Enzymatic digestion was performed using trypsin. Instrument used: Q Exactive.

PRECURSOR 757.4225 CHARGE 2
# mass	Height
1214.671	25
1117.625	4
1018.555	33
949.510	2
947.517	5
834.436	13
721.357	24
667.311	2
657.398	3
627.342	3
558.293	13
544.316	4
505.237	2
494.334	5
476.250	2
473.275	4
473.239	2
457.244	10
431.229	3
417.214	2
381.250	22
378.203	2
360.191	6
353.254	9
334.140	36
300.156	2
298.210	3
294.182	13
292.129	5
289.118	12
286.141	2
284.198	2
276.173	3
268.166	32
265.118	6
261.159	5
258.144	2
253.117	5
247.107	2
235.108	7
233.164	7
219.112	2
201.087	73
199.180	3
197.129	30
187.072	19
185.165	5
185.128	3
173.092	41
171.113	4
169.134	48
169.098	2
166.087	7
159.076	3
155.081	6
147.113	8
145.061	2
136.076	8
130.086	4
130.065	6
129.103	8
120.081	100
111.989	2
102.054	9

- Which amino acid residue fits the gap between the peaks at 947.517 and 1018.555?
  Observed 71.038, residue mass 71.037, matched to alanine (A).

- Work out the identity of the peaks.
  y1 +K 147.113; y2 +F 294.182; y3 +Y 457.244; y4 +T 558.293; y5 +Y 721.357; y6 +I 834.436; y7 +L 947.517; y8 +A 1018.555; y9 +V 1117.625; y10 +P 1214.671; b2 +AE 201.087; b3 +V 300.156; y1-H2O 129.103; y1-NH3 130.086; y2-H2O 276.173; a2 173.092; VP-CO internal 169.134; VA internal 171.113; AL internal 185.128; VP internal 197.129; YT-H2O internal 247.107; YT internal 265.118; PVA internal 268.166; VAL internal 284.198; ALI internal 298.210; IYT-H2O internal 360.191; IYT internal 378.203; PVAL internal 381.250; PVALI internal 494.334; PVALIY internal 657.398; immonium E 102.054; immonium F 120.081; immonium Y 136.076

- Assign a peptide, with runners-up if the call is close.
  AEVPVALIYTYFK - 99%

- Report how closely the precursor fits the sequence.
  The error is +5.0 ppm relative to the theoretical m/z of 757.4187.